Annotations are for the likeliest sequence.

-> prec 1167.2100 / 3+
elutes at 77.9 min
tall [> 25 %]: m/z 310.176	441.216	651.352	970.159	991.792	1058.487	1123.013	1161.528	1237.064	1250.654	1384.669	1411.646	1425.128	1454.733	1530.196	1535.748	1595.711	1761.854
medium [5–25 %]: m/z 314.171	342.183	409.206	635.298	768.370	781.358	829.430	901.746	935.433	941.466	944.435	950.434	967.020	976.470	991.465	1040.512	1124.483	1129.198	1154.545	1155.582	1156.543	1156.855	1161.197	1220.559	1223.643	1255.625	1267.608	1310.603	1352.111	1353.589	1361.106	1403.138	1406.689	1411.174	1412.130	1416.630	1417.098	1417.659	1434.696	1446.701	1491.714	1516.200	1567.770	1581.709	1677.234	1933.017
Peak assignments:
  1425.128 b24(2+)
  1058.487 b18(2+)
  651.352 y5
  310.176 y2
  1161.528 prec-NH3(3+)
  1123.013 b19(2+)
  1595.711 b27(2+)
  441.216 y3
  1384.669 y11
  1530.196 b26(2+)
  1237.064 b21(2+)
  1255.625 y10
  1310.603 b22(2+)
  1361.106 b23(2+)
  1416.630 b24-NH3(2+)
  314.171 b3
  1352.111 b23-H2O(2+)
  342.183 internal PLM
  1161.197 prec-H2O(3+)
  1677.234 b28(2+)
Proposed peptide: DVVVDLVCYRRNGHNEMDEPMFTQPLMYK
Est. probability: 90%
Alternative assignments: none close
Formula: C152H235N41O46S4 | Calculated mass: 3498.6193 Da | Precursor mass error: -3.2 ppm | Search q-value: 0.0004 | From protein: 2-oxoglutarate dehydrogenase complex component E1 (Ogdh, Q60597) | Organism: Mus musculus | Observed mass: 3498.608 Da | Order not fixed by the main ion series: D1-V3, V4-D18, P20-M21, P25-L26

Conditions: The specimen is from Mus musculus. The study asks which proteins bind ARAF in NRAS-mutated mouse melanoma cells. Endogenous ARAF was immunoprecipitated from ARAF-only cells (BRAF and CRAF double knockout, 5 replicates) and from control cells with shRNA knockdown of ARAF (4 replicates). The immune complexes were compared by label-free quantitative LC-MS/MS. The sample: strain: NRAS-mutated mouse melanoma cells; material: cultured melanoma cells; medium: HAM F-12 with 10% fetal bovine serum; extract: anti-ARAF immunoprecipitation, on-bead tryptic digest. Enzyme: trypsin. The fragmentation method was HCD, and the measurements were made on Q Exactive HF-X.